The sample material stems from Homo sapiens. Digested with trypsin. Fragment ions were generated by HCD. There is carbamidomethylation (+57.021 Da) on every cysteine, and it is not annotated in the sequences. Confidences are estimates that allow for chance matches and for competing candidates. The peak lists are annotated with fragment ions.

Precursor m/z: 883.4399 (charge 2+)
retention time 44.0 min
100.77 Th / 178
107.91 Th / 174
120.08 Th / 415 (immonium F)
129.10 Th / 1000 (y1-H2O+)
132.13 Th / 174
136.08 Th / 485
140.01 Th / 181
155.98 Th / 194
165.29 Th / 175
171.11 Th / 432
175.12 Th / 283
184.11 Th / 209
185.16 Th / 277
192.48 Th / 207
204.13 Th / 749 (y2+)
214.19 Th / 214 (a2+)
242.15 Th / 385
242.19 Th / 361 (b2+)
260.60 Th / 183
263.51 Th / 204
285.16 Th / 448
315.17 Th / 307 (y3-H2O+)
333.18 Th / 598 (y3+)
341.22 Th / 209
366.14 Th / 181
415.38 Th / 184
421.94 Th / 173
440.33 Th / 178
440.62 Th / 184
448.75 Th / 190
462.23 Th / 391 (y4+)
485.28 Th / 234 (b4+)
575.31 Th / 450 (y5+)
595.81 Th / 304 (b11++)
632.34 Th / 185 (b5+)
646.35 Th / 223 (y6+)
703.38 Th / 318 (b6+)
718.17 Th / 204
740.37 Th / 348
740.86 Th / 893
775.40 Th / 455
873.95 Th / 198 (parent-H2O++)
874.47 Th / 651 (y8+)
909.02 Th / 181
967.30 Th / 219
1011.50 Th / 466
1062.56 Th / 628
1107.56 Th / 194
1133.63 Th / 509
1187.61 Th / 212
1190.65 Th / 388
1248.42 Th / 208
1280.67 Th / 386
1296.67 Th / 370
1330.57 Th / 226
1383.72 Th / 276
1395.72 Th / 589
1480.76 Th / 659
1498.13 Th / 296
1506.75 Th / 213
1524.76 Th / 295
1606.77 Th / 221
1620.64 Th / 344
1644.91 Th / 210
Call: KLQDFASTVEALEEGK selected as M+1
Conf.: 0.90
Alternative assignments: nothing close
PTMs: none
Theoretical neutral mass: 1763.8941 Da
Bonds covered: 10 of 15
Stretches of unproven order: K1-L2, Q3-D4, S7-T8, V9-E10, G15-K16